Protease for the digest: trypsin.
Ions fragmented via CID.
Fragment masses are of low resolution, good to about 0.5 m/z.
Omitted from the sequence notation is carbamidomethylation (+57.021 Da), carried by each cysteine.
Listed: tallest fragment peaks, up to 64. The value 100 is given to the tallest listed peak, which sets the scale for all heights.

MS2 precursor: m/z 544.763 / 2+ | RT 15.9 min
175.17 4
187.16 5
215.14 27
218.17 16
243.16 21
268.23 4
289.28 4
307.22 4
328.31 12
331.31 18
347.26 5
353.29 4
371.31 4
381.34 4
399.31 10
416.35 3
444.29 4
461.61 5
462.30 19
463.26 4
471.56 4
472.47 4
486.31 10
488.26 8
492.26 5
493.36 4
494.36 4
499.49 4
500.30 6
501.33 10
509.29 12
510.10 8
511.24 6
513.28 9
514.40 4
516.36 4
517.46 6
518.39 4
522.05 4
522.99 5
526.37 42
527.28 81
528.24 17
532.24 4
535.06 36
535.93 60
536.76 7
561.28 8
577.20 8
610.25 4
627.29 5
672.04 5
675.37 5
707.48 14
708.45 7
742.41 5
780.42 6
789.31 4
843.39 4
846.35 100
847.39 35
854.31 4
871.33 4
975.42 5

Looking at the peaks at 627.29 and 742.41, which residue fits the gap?
Subtraction gives 115.12, which matches the residue mass of aspartate (D) (115.03).

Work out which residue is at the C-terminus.
K (lysine).

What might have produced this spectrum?
1. LEGNNVDEAK (confidence 99%)

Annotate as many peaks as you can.
* 218.17 = y2+
* 347.26 = y3+
* 462.30 = y4+
* 561.28 = y5+
* 675.37 = y6+
* 789.31 = y7+
* 846.35 = y8+
* 975.42 = y9+
* 488.26 = y9++
* 243.16 = b2+
* 627.29 = b6+
* 742.41 = b7+
* 871.33 = b8+
* 444.29 = y4-H2O+
* 610.25 = b6-NH3+
* 854.31 = b8-NH3+
* 215.14 = a2+
* 500.30 = a5+
* 843.39 = a8+
* 535.93 = p-H2O++
* 463.26 = y4+ 13C
* 847.39 = y8+ 13C

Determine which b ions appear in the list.
b2, b6, b7 and b8.

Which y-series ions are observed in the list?
y2, y3, y4, y5, y6, y7, y8 and y9.

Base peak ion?
At m/z 846.35: y8+, corresponding to the last 8 residues (GNNVDEAK), charge 1+.

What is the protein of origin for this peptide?
Succinate--CoA ligase [GDP-forming] subunit beta, mitochondrial (A0A8W8LVV8), residues 397 to 406; it is shared, with other genes numbering 2.